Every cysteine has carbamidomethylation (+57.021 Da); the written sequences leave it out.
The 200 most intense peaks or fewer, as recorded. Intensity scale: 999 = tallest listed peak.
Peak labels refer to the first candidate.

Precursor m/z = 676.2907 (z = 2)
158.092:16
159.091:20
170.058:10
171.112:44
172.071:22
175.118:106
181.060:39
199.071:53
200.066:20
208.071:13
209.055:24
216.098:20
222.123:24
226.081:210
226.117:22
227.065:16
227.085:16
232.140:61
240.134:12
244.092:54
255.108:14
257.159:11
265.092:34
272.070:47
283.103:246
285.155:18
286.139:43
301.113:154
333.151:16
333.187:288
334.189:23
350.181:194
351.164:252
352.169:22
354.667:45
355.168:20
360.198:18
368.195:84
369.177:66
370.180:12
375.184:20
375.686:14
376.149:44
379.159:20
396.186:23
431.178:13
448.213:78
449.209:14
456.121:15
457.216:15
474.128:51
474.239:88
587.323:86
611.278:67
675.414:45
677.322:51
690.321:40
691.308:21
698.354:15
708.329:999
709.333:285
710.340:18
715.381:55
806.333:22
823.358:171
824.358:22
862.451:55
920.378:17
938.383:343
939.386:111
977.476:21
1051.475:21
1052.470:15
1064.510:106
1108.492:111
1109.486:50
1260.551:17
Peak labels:
y1	175.118
y2	232.140
y3	333.187
y4	448.213
y5	611.278
y6	708.329
y6^2+	354.667
y7	823.358
y8	938.383
y9	1051.475
y10	1108.492
b2	244.092
b3	301.113
y1-17	158.092
y6-18	690.321
y6-17	691.308
y7-17	806.333
y8-18	920.378
b2-18	226.081
b2-17	227.065
b3-18	283.103
b4-18	396.186
a2	216.098
int. GI	171.112
int. NG	172.071
int. NGI	285.155
int. GID	286.139
int. DPY	376.149
b2-18 isotope	227.085
y3 isotope	334.189
y6^2+ isotope	355.168
y6 isotope	709.333
y6 2nd isotope	710.340
y7 isotope	824.358
y8 isotope	939.386
y9 isotope	1052.470
y10 isotope	1109.486
Candidate: ENGIDDPYDTGR
Estimated probability: 99%
Competing matches: none in contention
Monoisotopic mass: 1350.5688 Da
Bond coverage: 10 of 11
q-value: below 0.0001
Source protein: Benzoyl-CoA oxygenase, B subunit (boxB, Q5LM63)
Position in protein: 269-280
Organism: Ruegeria pomeroyi
Precursor neutral mass: 1350.567 Da

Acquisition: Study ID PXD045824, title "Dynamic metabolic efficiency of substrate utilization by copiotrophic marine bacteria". Species listed for the study: Alteromonas macleodii and Ruegeria pomeroyi DSS-3. Conditions of this sample: strain: DSS-3; material: cells; medium: acetate. Digestion was done with trypsin. Which instrument? Orbitrap Fusion.